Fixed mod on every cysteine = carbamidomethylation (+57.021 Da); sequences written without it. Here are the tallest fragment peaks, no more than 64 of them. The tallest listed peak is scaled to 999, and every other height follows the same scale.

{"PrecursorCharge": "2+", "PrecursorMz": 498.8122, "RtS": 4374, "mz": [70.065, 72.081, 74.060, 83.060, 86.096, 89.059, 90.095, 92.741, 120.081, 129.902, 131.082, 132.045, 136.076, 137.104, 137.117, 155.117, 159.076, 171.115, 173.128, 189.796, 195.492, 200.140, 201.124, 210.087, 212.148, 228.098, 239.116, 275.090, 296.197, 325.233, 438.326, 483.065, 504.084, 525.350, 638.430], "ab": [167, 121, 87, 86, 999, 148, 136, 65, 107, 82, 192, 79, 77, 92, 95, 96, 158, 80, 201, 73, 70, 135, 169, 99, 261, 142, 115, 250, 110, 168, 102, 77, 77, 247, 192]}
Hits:
1) AVSTLLSLGK(+8) (99%)
Modifications: a heavy SILAC label on K10
Theoretical neutral mass: 995.6106 Da
Matched intensity: 42%
Bonds covered: 5 of 9
Measured neutral mass: 995.610 Da
Assigned peaks: {"72.081": "imm V", "74.060": "imm T", "86.096": "imm L/I", "137.117": "y1-H2O", "171.115": "b2", "212.148": "y2", "325.233": "y3", "525.350": "y5", "638.430": "y6"}

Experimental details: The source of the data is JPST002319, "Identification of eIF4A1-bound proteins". Species of origin: Homo sapiens. Conditions of this sample: strain: HEK293; material: cells; extract: streptavidin pulldown; silac mix: light naive cells vs heavy SBP-tagged eIF4A1-expressing cells. Protease used: trypsin. Acquired on Q Exactive.